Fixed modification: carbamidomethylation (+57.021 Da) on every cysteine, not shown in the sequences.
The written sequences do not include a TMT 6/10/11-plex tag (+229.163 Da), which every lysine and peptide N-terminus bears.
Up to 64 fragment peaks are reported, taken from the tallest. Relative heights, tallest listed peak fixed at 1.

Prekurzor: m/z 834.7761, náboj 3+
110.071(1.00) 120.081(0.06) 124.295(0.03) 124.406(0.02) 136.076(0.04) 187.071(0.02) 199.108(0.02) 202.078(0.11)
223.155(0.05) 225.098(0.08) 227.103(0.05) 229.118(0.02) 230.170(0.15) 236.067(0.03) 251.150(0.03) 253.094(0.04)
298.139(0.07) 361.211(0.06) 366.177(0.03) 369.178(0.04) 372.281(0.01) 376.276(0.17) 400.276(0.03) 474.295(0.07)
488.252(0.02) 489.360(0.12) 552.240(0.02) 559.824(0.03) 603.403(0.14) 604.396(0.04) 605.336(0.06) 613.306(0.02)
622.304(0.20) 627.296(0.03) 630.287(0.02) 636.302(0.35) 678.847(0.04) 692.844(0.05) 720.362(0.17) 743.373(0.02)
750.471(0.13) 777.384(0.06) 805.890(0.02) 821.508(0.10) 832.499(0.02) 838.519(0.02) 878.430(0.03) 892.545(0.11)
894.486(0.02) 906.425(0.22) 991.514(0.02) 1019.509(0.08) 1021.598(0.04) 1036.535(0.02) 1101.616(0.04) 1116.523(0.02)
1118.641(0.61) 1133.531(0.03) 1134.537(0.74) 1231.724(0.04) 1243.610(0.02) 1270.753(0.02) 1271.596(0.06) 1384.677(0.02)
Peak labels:
y(1) +K: 376.276
y(2) +L: 489.360
y(3) +N: 603.403
y(4) +F: 750.471
y(5) +A: 821.508
y(6) +A: 892.545
y(8) +PE: 1118.641
y(8)++: 559.824
y(9) +L: 1231.724
b(1) +M: 361.211
b(2) +I: 474.295
b(3) +M: 605.336
b(4) +D: 720.362
b(5) +G: 777.384
b(6) +E: 906.425
b(7) +L: 1019.509
b(8) +D: 1134.537
b(9) +H: 1271.596
b(9)++: 636.302
b(10) +L: 1384.677
b(10)++: 692.844
b(12)++ +PE: 805.890
y(8)-NH3: 1101.616
b(8)-H2O: 1116.523
b(9)-H2O++: 627.296
a(6): 878.430
a(7): 991.514
internal GE: 187.071
internal PE-CO: 199.108
internal HL-CO: 223.155
internal DH-CO: 225.098
internal PE: 227.103
internal LD: 229.118
internal HL: 251.150
internal DH: 253.094
internal PEA: 298.139
internal LDH: 366.177
internal PEAA: 369.178
internal PEAAFN: 630.287
immonium H: 110.071
immonium F: 120.081
cleaved tag: 230.170
Candidates:
#1 MIMDGELDHLPEAAFNLK (99%)
Elemental formula: C106[13C]8H182N24[15N]2O32S2
Calculated monoisotopic mass: 2501.3064 Da
Error: +0.0 ppm
Matched intensity: 86%
Bonds covered: 16 of 17
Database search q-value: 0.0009
From protein: ATP synthase subunit beta (atpD, A0A1Z3W0T5)
Measured neutral mass: 2501.306 Da

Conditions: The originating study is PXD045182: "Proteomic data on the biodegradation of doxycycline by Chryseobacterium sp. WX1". The specimen is from Chryseobacterium sp. P567. The protein sample was treated with trypsin for digestion. Fragmentation by HCD; spectra measured on Orbitrap Exploris 480.